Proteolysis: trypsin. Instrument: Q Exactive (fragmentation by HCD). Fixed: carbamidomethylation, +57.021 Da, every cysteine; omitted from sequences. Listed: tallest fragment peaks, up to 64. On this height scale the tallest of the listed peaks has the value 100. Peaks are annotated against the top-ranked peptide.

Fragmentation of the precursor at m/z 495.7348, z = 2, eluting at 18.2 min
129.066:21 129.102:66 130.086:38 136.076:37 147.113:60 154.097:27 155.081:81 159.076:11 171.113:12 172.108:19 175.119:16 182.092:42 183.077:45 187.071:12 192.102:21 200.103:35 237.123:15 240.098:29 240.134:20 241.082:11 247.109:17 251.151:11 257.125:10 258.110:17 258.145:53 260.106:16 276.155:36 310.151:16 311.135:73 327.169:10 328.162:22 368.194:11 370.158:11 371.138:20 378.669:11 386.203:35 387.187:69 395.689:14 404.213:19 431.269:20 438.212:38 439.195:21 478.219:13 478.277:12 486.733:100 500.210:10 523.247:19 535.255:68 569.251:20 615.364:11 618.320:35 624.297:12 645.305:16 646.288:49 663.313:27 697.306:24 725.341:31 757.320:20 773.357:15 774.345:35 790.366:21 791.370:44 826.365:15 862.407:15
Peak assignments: y1+ +K 147.113, y2+ +E 276.155, y3+ +Q 404.213, y4+ +M 535.255, y5+ +Q 663.313, y6+ +Q 791.370, y7+ +A 862.407, b2+ +QA 200.103, b3+ +Q 328.162, y1-H2O+ 129.102, y1-NH3+ 130.086, y2-H2O+ 258.145, y3-H2O+ 386.203, y3-NH3+ 387.187, y5-H2O+ 645.305, y5-NH3+ 646.288, y6-H2O+ 773.357, y6-NH3+ 774.345, b2-H2O+ 182.092, b2-NH3+ 183.077, b3-H2O+ 310.151, b3-NH3+ 311.135, b4-H2O+ 438.212, b4-NH3+ 439.195, b5-H2O+ 569.251, b6-H2O+ 697.306, a2+ 172.108, p-H2O++ 486.733, QE-H2O internal 240.098, QQ internal 257.125, QE internal 258.110, QM internal 260.106
Hits:
#1 QAQQMQEK - 99%
Formula: C39H67N13O15S
Theoretical neutral mass: 989.4600 Da
Precursor error: -5.0 ppm
Explained intensity: 66%
Bond coverage: 7 of 7
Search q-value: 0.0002
Neutral mass: 989.455 Da
Order not shown by the fragments: none